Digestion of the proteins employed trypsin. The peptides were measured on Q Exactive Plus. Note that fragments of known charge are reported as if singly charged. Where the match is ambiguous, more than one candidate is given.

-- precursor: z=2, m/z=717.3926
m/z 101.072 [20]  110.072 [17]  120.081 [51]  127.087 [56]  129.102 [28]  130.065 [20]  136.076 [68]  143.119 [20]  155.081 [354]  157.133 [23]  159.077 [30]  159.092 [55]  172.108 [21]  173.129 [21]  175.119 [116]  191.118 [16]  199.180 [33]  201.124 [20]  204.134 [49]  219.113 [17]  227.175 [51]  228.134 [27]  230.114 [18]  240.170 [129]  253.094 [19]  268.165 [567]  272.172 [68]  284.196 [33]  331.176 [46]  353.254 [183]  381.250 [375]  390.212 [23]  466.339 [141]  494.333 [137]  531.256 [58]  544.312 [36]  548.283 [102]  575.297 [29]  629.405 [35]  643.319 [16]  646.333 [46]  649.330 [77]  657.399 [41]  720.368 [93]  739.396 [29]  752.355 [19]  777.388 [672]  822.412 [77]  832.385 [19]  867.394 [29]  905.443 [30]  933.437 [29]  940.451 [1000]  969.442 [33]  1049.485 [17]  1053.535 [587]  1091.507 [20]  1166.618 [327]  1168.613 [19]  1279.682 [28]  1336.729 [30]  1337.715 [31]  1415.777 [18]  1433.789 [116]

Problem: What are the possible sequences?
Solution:
1) PGILLYGATPFER	0.99

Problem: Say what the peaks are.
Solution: 175.119 is y1 | 548.283 is y4 | 649.330 is y5 | 720.368 is y6 | 777.388 is y7 | 940.451 is y8 | 1053.535 is y9 | 1166.618 is y10 | 1336.729 is y12 | 155.081 is b2 | 268.165 is b3 | 381.250 is b4 | 494.333 is b5 | 657.399 is b6 | 531.256 is y4-NH3 | 575.297 is y10-NH3++ | 127.087 is a2 | 240.170 is a3 | 353.254 is a4 | 466.339 is a5 | 629.405 is a6 | 199.180 is IL-CO internal | 227.175 is IL internal | 230.114 is GAT internal | 284.196 is GIL internal | 120.081 is Imm-F | 136.076 is Imm-Y

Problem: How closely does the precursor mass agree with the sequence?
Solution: The error is -0.6 ppm, given a calculated m/z of 717.3930.